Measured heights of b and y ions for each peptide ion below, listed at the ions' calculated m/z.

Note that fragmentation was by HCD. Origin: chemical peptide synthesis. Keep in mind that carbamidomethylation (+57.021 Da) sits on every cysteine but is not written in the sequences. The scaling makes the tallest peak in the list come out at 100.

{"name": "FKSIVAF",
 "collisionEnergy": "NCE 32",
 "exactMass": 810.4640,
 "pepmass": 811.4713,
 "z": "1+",
 "MZ": [237.123, 276.171, 336.192, 363.203, 476.287, 575.355, 646.392, 664.403],
 "relInt": [10, 100, 11, 57, 54, 63, 47, 15],
 "ann": ["y2", "b2", "y3", "b3", "b4", "b5", "b6", "y6"]}

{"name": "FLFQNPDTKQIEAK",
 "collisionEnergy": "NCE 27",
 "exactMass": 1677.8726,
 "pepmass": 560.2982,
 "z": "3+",
 "MZ": [147.113, 218.150, 261.160, 347.193, 408.228, 409.243, 460.277, 515.282, 572.304, 588.335, 636.333, 709.867, 766.409, 817.478, 932.505, 1029.557, 1143.600],
 "relInt": [2, 8, 19, 2, 1, 6, 1, 6, 15, 2, 10, 100, 17, 2, 1, 12, 6],
 "ann": ["y1", "y2", "b2", "y3", "b3", "y7++", "y4", "y9++", "y10++", "y5", "y11++", "y12++", "y13++", "y7", "y8", "y9", "y10"]}

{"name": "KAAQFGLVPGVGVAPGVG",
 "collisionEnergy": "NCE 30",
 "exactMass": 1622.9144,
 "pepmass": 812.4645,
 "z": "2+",
 "MZ": [175.108, 200.139, 232.129, 329.182, 399.235, 400.219, 485.279, 499.287, 546.303, 563.324, 603.325, 612.859, 648.377, 716.409, 809.452, 815.477, 908.520, 969.552, 1068.620, 1125.641, 1224.710, 1225.694, 1295.747],
 "relInt": [5, 2, 5, 100, 2, 17, 4, 1, 2, 5, 1, 3, 2, 8, 19, 36, 2, 3, 7, 11, 8, 5, 26],
 "ann": ["y2", "b2", "y3", "y4", "b4", "y5", "b10++", "y6", "b5", "b12++", "b6", "b13++", "b14++", "b7", "y10", "b8", "y11", "b10", "b11", "b12", "b13", "y14", "b14"]}

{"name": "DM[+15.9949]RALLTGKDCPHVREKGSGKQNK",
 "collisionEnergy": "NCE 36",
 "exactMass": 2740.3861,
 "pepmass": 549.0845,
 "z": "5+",
 "MZ": [131.081, 147.113, 195.111, 210.089, 240.133, 245.608, 261.156, 263.070, 287.669, 302.150, 331.185, 358.692, 359.696, 373.194, 389.214, 409.215, 419.171, 423.743, 456.588, 488.265, 488.939, 490.208, 504.575, 517.309, 537.597, 542.283, 559.287, 566.315, 574.331, 580.625, 589.631, 603.292, 615.849, 623.323, 642.331, 661.363, 675.344, 676.013, 684.379, 713.708, 716.376, 718.384, 732.905, 812.920, 817.424, 846.479, 870.434, 874.445, 962.992],
 "relInt": [5, 25, 1, 13, 3, 27, 27, 3, 3, 17, 4, 6, 7, 2, 9, 7, 18, 3, 4, 20, 8, 51, 1, 2, 2, 38, 4, 9, 7, 23, 4, 100, 14, 23, 68, 7, 4, 73, 11, 12, 25, 10, 29, 15, 3, 2, 22, 5, 3],
 "ann": ["y2++", "y1", "y3++", "b3++", "y7+++", "b4++", "y2", "b2", "y5++", "b5++", "y6++", "b6++", "y7++", "b10+++", "y3", "b7++", "b3", "y8++", "y12+++", "y9++", "y13+++", "b4", "b13+++", "y4", "b14+++", "y14+++", "b10++", "y10++", "y5", "y15+++", "b15+++", "b5", "y11++", "y16+++", "y17+++", "y6", "b17+++", "y18+++", "y12++", "y19+++", "b6", "y7", "y13++", "y14++", "b7", "y8", "y15++", "b8", "y17++"]}

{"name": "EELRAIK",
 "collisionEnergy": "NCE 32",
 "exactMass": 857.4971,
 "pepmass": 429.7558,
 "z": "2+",
 "MZ": [147.113, 259.092, 260.197, 300.713, 528.278, 599.315, 600.419, 712.399, 729.462],
 "relInt": [100, 13, 13, 29, 17, 55, 69, 60, 33],
 "ann": ["y1", "b2", "y2", "y5++", "b4", "b5", "y5", "b6", "y6"]}